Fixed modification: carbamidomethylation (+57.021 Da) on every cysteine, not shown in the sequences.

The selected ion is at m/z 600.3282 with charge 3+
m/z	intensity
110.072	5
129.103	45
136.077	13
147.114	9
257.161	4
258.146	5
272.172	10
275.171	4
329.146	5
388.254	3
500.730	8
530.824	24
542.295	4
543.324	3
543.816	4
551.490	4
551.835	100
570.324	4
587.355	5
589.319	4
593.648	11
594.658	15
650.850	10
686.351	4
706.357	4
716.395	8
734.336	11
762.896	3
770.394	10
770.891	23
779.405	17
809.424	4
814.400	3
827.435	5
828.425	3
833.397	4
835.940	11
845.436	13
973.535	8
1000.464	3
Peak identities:
m/z 147.11: y1
m/z 275.17: y2
m/z 388.25: y3
m/z 587.36: y5
m/z 716.40: y6
m/z 845.44: y7
m/z 973.54: y8
m/z 650.85: y11^2+
m/z 779.41: y13^2+
m/z 835.94: y14^2+
m/z 570.32: b5
m/z 542.30: b9^2+
m/z 706.36: b12^2+
m/z 762.90: b13^2+
m/z 129.10: y1-H2O
m/z 257.16: y2-H2O
m/z 258.15: y2-NH3
m/z 827.44: y7-H2O
m/z 828.43: y7-NH3
m/z 770.39: y13-H2O^2+
m/z 770.89: y13-NH3^2+
m/z 809.42: b7-NH3
m/z 594.66: parent-NH3^3+
m/z 329.15: internal-QEA
Peptide: KIQEAQQKEEAQLQK (confidence 99%)
Modified residues: none
Calculated monoisotopic mass: 1797.9585 Da
Precursor error: +2.4 ppm
Matched intensity: 51%
Source protein: Centrosomal protein of 164 kDa (CEP164, Q9UPV0)

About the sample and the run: Material from Homo sapiens was analysed. Protease: trypsin. The experiment used HCD for fragmentation.